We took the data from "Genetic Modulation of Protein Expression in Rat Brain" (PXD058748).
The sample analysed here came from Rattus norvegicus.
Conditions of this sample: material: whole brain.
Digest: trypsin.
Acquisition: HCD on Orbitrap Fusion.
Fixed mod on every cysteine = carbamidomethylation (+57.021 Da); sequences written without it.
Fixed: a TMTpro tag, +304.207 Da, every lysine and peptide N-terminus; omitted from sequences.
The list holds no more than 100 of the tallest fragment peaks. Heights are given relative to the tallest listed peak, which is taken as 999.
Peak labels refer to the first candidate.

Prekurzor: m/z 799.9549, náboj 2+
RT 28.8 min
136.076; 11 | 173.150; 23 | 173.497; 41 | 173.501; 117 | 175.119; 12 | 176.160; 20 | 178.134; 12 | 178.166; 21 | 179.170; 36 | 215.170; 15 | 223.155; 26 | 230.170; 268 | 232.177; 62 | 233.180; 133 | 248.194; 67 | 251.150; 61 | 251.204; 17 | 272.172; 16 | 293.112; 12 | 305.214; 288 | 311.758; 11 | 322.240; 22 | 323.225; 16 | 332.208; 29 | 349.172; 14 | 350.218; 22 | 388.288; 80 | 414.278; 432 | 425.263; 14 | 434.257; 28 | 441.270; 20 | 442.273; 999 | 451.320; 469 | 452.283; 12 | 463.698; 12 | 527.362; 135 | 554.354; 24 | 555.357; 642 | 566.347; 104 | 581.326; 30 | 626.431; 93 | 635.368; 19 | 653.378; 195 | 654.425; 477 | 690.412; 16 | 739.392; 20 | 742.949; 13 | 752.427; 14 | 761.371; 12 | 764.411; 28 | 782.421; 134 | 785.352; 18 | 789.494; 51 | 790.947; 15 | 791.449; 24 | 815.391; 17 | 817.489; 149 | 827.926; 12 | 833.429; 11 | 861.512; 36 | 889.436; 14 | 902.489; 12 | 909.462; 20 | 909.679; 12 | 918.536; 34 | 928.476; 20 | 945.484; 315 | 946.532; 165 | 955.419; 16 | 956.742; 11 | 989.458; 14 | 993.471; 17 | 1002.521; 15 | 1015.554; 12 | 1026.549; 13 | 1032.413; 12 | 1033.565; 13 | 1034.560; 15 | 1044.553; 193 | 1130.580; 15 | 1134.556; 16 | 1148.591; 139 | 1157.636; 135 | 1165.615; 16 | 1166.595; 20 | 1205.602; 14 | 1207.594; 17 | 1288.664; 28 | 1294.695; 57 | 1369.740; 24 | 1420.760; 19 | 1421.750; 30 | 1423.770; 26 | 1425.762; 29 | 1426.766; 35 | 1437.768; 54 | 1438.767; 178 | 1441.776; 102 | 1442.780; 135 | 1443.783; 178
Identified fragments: 136.076 -> imm(Y), 293.112 -> internal-YE, 305.214 -> whole tag, 414.278 -> a1, 442.273 -> b1, 451.320 -> y1, 527.362 -> a2, 555.357 -> b2, 566.347 -> y2, 626.431 -> a3, 635.368 -> y3-H2O, 653.378 -> y3, 654.425 -> b3, 764.411 -> y4-H2O, 782.421 -> y4, 789.494 -> a4, 790.947 -> p-H2O(2+), 791.449 -> p-NH3(2+), 817.489 -> b4, 918.536 -> a5, 945.484 -> y5, 946.532 -> b5, 1015.554 -> b6-H2O, 1026.549 -> y6-H2O, 1033.565 -> b6, 1034.560 -> b6 iso1, 1044.553 -> y6, 1130.580 -> b7-H2O, 1148.591 -> b7, 1157.636 -> y7
Leading candidate: HLVYESDK
Certainty: 99%
PTMs: only the fixed ones; Molecular formula: C60[13C]14H117N13[15N]4O21; Error: -0.5 ppm; Cleavages seen: 7 of 7; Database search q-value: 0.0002; Protein's organism: Rattus norvegicus; Order taken from the database: none